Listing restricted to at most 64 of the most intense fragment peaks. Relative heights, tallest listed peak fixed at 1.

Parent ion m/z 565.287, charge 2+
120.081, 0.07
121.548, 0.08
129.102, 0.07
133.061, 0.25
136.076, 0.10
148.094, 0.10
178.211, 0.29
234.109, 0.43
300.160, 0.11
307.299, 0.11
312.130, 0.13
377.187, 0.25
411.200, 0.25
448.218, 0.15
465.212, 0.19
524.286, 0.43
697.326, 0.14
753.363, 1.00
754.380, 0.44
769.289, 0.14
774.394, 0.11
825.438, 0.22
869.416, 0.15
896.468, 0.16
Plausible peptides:
1) SSHVIVMAATN (prob. 0.99)
Theoretical neutral mass: 1128.5597 Da
Measured neutral mass: 1128.559 Da
Termini: one end was not made by the enzyme
Identified fragments: 133.061 y1; 234.109 y2; 312.130 b3; 411.200 b4; 524.286 b5; 825.438 b8; 896.468 b9

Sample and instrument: Organisms in this study: Spodoptera frugiperda and Trichoplusia ni. Sample conditions: strain: High Five; material: cells; extract: tryptic peptides, high pH reversed-phase prefractionated; method: MaxQuant Andromeda peak list, HCD FTMS. Digestion: trypsin. Note that fragments of known charge are reported as if singly charged.